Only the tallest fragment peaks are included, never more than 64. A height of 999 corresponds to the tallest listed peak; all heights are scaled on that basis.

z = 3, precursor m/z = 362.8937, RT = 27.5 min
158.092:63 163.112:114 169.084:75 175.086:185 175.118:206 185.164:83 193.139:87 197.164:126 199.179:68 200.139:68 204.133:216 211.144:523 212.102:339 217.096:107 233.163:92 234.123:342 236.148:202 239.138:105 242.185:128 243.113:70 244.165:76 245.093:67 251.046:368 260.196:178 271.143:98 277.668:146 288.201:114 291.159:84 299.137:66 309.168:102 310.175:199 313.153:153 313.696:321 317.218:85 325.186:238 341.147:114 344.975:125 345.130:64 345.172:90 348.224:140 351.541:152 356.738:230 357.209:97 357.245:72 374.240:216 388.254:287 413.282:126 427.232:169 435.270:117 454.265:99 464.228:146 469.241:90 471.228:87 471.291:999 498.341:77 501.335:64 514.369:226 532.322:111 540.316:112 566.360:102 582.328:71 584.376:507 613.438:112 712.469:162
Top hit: NFLKLPNIK [0.99]
Modified residues: none
Elemental formula: C52H87N13O12
Theoretical neutral mass: 1085.6597 Da
Intensity explained: 36%
Order not shown by the fragments: N1-F2, I8-K9
Fragment ions: a2 (234.123), y4(2+) (236.148), y2-H2O (242.185), b2-NH3 (245.093), y2 (260.196), internal LPN (325.186), y6-NH3(2+) (348.224), y6(2+) (356.738), y3-NH3 (357.209), y3 (374.240), y7(2+) (413.282), y4-NH3 (454.265), y4 (471.291), y5 (584.376), y6 (712.469)

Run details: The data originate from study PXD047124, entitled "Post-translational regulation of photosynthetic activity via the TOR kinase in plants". Taxon: Nicotiana benthamiana. Experimental condition: material: leaf; treatment: biotin labelling; extract: streptavidin enrichment of biotinylated proteins. The peptides come from proteins digested with trypsin. Mass spectrometer Q Exactive, fragmentation HCD.